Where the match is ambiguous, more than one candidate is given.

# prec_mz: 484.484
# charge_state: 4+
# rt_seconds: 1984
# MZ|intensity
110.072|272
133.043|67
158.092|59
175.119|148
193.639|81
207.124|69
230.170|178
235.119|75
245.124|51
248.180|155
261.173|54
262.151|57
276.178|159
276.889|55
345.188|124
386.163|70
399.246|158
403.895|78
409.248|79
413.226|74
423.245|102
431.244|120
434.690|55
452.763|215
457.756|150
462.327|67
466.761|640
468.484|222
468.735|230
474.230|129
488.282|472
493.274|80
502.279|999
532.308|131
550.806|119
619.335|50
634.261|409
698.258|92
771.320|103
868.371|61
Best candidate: (+229.16)-RYPAGASAPHC(+57.02)EM(+15.99)SR
Confidence: 99%
Next best: none close
Modified residues: a TMT 6/10/11-plex tag on the N-terminus, carbamidomethylation on C11 and oxidation on M13
Molecular formula: C77[13C]4H128N25[15N]O25S2
Intensity explained: 73%
Bond coverage: 8 of 14
Neutral mass: 1933.907 Da
Assignments:
* 502.279 = b8 2+
* 466.761 = b7 2+
* 634.261 = y5-CH4SO
* 110.072 = imm(H)
* 468.735 = prec-CH4SO 4+ isotope
* 468.484 = prec-CH4SO 4+
* 230.170 = intact tag
* 457.756 = b7-H2O 2+
* 175.119 = y1
* 532.308 = b2-NH3
* 474.230 = y4-CH4SO
* 345.188 = y3-CH4SO
* 550.806 = b9 2+
* 771.320 = y6-CH4SO
* 423.245 = b6 2+
* 698.258 = y5
* 193.639 = b1 2+
* 493.274 = b8-H2O 2+
* 235.119 = int. PH
* 413.226 = b10 3+
* 207.124 = int. PH-CO
* 133.043 = imm(C(cam))
* 868.371 = y7-CH4SO
* 158.092 = y1-NH3
* 262.151 = y2
* 245.124 = y2-NH3
* 619.335 = b10 2+

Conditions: Material from Mus musculus was analysed. Experimental condition: material: CD4+ T cell blasts; extract: streptavidin affinity purification; mixed: p110δ-AviTag vs control pull-down, unstimulated vs TCR-stimulated. Peptides were produced with trypsin as the protease. Instrument and fragmentation method: Q Exactive Plus, HCD.